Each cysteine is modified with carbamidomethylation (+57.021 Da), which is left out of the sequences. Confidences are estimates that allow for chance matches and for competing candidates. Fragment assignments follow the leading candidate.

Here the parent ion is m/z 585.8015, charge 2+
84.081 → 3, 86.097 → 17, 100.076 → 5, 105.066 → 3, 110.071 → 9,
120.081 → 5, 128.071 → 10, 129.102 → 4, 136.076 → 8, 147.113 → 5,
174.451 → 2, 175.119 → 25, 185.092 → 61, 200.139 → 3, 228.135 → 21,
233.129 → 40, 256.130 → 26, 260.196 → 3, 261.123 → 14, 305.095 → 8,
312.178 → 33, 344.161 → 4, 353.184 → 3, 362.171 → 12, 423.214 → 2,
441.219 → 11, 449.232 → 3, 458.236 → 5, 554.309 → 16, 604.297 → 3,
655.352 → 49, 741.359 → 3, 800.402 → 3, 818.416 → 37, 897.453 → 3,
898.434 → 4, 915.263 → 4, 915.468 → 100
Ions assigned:
175.119,y1 +R
312.178,y2 +H
441.219,y3 +E
554.309,y4 +L
655.352,y5 +T
818.416,y6 +Y
915.468,y7 +P
458.236,y7^2+
128.071,b1 +[Formyl]-V
185.092,b2 +G
256.130,b3 +A
353.184,b4 +P
423.214,y3-H2O
800.402,y6-H2O
897.453,y7-H2O
898.434,y7-NH3
449.232,y7-H2O^2+
100.076,a1
228.135,a3
233.129,internal PY-CO
261.123,internal PY
344.161,internal PYT-H2O
362.171,internal PYT
604.297,internal PYTLE
741.359,internal PYTLEH
86.097,imm(L/I)
110.071,imm(H)
136.076,imm(Y)
Candidate: [Formyl]-VGAPYTLEHR (90%)
Elemental formula: C52H79N15O16
Explained intensity: 93%
Backbone bonds with an ion: 9 of 9
Taxon: Sordaria macrospora
Residues whose order the peaks leave open: none

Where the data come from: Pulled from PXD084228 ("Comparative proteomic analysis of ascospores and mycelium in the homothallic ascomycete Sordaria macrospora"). Sample origin: Sordaria macrospora. The protease here was trypsin. Instrument: Q Exactive HF; fragmentation: HCD.